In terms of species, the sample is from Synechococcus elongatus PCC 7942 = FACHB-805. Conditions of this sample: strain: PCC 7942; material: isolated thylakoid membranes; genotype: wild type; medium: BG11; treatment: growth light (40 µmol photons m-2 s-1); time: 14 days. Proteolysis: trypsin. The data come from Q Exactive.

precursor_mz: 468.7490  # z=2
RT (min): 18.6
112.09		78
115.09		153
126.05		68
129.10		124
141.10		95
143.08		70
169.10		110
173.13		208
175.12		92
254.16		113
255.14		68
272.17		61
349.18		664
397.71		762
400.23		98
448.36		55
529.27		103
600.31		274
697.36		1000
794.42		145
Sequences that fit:
1. AAPPAEQPR | confident
Modifications: none
Molecular formula: C40H65N13O13
Bond coverage: 7 of 8
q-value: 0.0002
Protein: Uncharacterized protein (Synpcc7942_0964, Q31PM5)
Location: 157-165
Species: Synechococcus elongatus
Neutral mass: 935.483 Da
Order not shown by the fragments: none
Peaks accounted for:
112.09		78 "n/a"
115.09		153 "a2"
126.05		68 "n/a"
129.10		124 "n/a"
141.10		95 "internal AP-CO"
143.08		70 "b2"
169.10		110 "internal AP"
173.13		208 "n/a"
175.12		92 "y1"
254.16		113 "y2-H2O"
255.14		68 "y2-NH3"
272.17		61 "y2"
349.18		664 "y6++"
397.71		762 "y7++"
400.23		98 "y3"
448.36		55 "n/a"
529.27		103 "y4"
600.31		274 "y5"
697.36		1000 "y6"
794.42		145 "y7"